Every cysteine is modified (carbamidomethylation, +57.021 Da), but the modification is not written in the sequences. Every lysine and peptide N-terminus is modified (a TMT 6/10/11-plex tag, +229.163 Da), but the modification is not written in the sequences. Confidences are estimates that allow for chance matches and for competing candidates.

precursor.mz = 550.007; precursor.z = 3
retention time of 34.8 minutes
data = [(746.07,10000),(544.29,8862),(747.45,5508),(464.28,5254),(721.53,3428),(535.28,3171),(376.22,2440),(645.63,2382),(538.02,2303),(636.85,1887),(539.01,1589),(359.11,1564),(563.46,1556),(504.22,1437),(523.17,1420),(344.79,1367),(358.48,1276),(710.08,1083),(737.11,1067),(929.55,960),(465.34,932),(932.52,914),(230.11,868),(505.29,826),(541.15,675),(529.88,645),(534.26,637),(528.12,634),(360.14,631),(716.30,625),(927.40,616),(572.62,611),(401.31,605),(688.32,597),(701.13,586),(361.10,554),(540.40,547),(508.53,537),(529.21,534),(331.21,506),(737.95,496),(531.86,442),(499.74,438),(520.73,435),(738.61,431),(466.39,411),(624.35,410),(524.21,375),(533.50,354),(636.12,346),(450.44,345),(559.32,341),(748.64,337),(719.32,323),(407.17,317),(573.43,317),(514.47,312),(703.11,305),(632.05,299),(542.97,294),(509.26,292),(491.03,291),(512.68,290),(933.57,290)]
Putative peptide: EKPNPTFK
ID confidence: confident, 99%
Monoisotopic mass: 1646.9964 Da; Intensity explained: 38%; Cleavages seen: 6 of 7; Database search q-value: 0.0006; Protein match: Phosphatidylinositol 4-phosphate 5-kinase type-1 beta (Pip5k1b, P70181); Residues: 219-226; Taxon: Mus musculus; Measured neutral mass: 1646.999 Da; Order not shown by the fragments: P3-N4
Explained peaks: y1 (376.22), y2 (523.17), y3 (624.35), y4 (721.53), y6 (932.52), y7^2+ (645.63), b2 (716.30), b4 (927.40), b4^2+ (464.28), b6^2+ (563.46), a1 (331.21), b5-NH3^2+ or b5-H2O^2+ (504.22), p-H2O^3+ (544.29), y2 M+1 (524.21), y6 M+1 (933.57)

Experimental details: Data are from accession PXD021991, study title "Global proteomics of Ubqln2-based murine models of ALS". The study's record names Homo sapiens and Mus musculus. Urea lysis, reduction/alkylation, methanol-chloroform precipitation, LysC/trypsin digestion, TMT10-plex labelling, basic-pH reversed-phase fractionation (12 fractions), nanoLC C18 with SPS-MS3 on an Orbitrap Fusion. Digestion was done with trypsin. Method used for fragmentation: CID. The fragment scans are low resolution (about ±0.5 m/z).